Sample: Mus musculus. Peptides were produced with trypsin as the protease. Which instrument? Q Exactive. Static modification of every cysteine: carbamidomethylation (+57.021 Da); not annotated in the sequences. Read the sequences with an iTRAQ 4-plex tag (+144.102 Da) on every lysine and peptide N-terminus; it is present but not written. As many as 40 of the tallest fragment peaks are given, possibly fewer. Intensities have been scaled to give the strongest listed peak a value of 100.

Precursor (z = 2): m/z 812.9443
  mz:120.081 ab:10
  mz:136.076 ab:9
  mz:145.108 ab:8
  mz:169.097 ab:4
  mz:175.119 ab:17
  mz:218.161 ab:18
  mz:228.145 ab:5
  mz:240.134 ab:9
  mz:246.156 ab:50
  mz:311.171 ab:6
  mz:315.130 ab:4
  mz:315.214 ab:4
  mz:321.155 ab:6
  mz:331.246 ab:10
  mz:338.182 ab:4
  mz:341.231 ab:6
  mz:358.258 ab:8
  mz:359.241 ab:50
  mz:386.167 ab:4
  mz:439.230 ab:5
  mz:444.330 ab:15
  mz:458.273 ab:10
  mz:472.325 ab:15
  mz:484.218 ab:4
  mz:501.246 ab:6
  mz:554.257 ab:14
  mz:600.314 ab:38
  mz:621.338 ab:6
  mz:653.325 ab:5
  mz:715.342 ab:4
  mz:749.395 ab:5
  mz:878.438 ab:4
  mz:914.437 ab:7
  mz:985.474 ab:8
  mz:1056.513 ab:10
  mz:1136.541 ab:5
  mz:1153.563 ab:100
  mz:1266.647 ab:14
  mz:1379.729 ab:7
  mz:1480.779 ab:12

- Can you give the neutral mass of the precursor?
  1623.874 Da [(m/z − 1.00728) × 2].

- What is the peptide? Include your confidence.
  - TILPAAAQDVYYR - 0.99

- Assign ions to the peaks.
  136.076 (immonium Y) | 145.108 (whole tag) | 169.097 (internal-PA) | 175.119 (y1) | 218.161 (a1) | 240.134 (internal-PAA) | 246.156 (b1) | 311.171 (internal-PAAA) | 315.130 (internal-AQD) | 321.155 (y2-NH3) | 331.246 (a2) | 338.182 (y2) | 341.231 (b2-H2O) | 359.241 (b2) | 386.167 (internal-AAQD) | 439.230 (internal-PAAAQ) | 444.330 (a3) | 472.325 (b3) | 484.218 (y3-NH3) | 501.246 (y3) | 554.257 (internal-PAAAQD) | 600.314 (y4) | 715.342 (y5) | 914.437 (y7) | 985.474 (y8) | 1056.513 (y9) | 1136.541 (y10-NH3) | 1153.563 (y10) | 1266.647 (y11) | 1379.729 (y12)

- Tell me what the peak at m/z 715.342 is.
  The ion observed at m/z 715.342 is y5. It represents the last 5 residues (DVYYR), charge 1+.

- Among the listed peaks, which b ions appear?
  b1, b2 and b3.